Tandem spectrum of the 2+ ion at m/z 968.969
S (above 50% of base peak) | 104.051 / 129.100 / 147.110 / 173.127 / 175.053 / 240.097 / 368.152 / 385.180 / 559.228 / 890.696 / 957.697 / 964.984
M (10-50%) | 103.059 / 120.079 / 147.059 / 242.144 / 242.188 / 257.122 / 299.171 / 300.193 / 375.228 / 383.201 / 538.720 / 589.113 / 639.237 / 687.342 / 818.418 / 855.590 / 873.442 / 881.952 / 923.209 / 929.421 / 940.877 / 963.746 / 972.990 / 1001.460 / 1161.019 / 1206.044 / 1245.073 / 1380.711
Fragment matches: nothing assigned
Candidate sequences: unidentified

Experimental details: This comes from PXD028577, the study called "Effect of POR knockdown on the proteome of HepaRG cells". The analysed material came from Homo sapiens. Sample conditions: strain: HepaRG; material: differentiated HepaRG cells. Enzyme: trypsin. The mass spectrometer was 6550 iFunnel Q-TOF LC/MS.